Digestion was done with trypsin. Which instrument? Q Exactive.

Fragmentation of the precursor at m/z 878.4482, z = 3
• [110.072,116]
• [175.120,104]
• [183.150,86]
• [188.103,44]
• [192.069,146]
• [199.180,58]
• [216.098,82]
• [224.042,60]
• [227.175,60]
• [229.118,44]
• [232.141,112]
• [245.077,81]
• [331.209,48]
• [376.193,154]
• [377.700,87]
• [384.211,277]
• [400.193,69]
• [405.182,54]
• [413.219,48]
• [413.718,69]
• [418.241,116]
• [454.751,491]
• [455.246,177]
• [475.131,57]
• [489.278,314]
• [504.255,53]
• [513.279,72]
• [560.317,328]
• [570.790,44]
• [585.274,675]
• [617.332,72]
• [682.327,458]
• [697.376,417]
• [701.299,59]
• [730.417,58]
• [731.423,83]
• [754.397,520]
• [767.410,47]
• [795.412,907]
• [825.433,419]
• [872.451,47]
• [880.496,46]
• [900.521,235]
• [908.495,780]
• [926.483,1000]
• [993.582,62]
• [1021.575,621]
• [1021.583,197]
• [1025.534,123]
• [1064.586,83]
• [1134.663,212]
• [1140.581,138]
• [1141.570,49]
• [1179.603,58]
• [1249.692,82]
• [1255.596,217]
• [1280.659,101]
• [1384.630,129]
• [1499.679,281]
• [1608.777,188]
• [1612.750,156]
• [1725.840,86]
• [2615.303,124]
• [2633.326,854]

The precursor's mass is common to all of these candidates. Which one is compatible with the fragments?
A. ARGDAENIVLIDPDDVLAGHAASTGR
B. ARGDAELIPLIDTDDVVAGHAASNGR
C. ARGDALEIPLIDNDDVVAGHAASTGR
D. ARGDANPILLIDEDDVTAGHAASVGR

Option D. Tally of matched b and y ions: 4 for A, 5 for B, 11 for C and 31 for D.

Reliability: 0.99
Identified fragments:
immonium H: 110.072
y1: 175.120
int(IL-CO): 199.180
int(IL): 227.175
int(ID): 229.118
y2: 232.141
int(DE): 245.077
y3: 331.209
y8^2: 377.700
b4: 400.193
y9^2: 413.219
y4: 418.241
b9^2: 454.751
int(DEDD): 475.131
y5: 489.278
y11^2: 513.279
y6: 560.317
y12^2: 570.790
b6: 585.274
b7: 682.327
y7: 697.376
y8: 754.397
b8: 795.412
y9: 825.433
prec-H2O^3: 872.451
a9: 880.496
b9: 908.495
y10: 926.483
a10: 993.582
b10: 1021.583
y11: 1025.534
b11: 1134.663
y12: 1140.581
b12: 1249.692
y13: 1255.596
y14: 1384.630
y15: 1499.679
b15: 1608.777
y16: 1612.750
y17: 1725.840
prec: 2633.326